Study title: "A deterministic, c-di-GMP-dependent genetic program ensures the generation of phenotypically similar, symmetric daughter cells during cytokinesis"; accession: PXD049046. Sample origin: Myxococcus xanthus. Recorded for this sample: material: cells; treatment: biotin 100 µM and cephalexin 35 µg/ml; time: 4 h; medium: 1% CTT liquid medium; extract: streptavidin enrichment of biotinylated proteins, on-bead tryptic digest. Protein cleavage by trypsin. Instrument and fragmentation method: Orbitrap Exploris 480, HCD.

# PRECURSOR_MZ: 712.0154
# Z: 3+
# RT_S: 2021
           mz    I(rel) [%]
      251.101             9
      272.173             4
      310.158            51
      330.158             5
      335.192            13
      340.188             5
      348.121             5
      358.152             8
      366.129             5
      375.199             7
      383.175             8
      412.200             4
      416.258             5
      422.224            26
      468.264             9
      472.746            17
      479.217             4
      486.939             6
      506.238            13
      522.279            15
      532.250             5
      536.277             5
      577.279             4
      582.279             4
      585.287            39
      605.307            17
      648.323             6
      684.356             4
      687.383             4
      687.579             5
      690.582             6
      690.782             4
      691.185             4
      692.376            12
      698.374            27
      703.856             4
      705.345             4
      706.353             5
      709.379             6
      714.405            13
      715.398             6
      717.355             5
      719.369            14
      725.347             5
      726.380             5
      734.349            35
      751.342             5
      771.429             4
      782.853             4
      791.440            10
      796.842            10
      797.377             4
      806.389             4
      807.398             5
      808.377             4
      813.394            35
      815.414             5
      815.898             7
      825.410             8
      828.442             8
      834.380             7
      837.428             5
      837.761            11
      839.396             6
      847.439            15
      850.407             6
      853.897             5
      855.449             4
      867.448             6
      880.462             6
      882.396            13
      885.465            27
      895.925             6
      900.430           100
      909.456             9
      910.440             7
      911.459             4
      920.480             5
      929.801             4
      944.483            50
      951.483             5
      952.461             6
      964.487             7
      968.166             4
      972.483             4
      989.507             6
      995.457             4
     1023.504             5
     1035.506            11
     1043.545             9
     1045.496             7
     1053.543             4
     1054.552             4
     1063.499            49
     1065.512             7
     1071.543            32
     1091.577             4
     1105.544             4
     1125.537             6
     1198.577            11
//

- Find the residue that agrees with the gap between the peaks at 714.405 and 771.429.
  The gap is 57.024, which matches glycine (G), residue mass 57.021.

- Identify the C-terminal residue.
  It is lysine (K).

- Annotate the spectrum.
  335.192 is y3 +STK, 422.224 is y4 +S, 585.287 is y5 +Y, 698.374 is y6 +L, 813.394 is y7 +D, 900.430 is y8 +S, 1063.499 is y9 +Y, 532.250 is y9^2, 714.405 is b4, 771.429 is b5 +G, 828.442 is b6 +G, 885.465 is b7 +G, 1071.543 is b8 +W, 536.277 is b8^2, 867.448 is b7-H2O, 1053.543 is b8-H2O, 1043.545 is a8, 348.121 is int. YSD-H2O, 358.152 is int. GGGW, 366.129 is int. YSD, 479.217 is int. YSDL, 1054.552 is b8-H2O+i

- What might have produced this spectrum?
  FVLK[+226.0776]GGGWYSDLYSSTK
Reliability: 90%

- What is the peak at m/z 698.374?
  m/z 698.374 is identified as y6, representing the last 6 residues (LYSSTK), charge 1+.